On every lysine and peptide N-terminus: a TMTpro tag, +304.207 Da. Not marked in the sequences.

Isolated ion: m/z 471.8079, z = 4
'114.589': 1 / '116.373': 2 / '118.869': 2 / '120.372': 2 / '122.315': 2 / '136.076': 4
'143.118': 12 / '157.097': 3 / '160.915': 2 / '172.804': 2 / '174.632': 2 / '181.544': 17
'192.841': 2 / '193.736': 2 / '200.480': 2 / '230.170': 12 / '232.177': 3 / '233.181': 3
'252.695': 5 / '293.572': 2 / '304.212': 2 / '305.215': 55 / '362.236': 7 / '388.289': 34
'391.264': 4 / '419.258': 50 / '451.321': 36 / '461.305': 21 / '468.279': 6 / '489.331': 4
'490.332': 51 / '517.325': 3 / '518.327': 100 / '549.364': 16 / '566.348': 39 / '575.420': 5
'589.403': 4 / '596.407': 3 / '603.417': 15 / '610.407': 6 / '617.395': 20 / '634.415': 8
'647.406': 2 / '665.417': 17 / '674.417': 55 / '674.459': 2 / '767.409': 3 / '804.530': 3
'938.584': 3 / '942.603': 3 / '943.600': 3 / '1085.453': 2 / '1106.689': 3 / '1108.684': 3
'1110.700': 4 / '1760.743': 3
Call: GGVVGIKVDK, probability 0.99
Mods: only the fixed ones
Molecular formula: C67[13C]21H153N15[15N]6O22
Theoretical neutral mass: 1883.2026 Da
Precursor error: -0.0 ppm
Explained intensity: 73%
Bond coverage: 9 of 9
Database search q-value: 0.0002
Fragment matches:
ion	m/z
internal GV	157.097
intact tag	305.215
b1	362.236
a2	391.264
b2	419.258
y1	451.321
y8 3+	489.331
a3	490.332
b3	518.327
y4 2+	549.364
y2	566.348
a4	589.403
internal GIK	603.417
b7 2+	610.407
b4	617.395
y6 2+	634.415
y3-H2O	647.406
y3	665.417
b5	674.417

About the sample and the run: organism=Mus musculus. Experimental condition: strain: Ts65Dn x B6C3F1 offspring; material: cerebral cortex synaptic fraction; extract: Triton-insoluble synaptic fraction. The protein sample was treated with trypsin for digestion. MS/MS acquired on Orbitrap Fusion.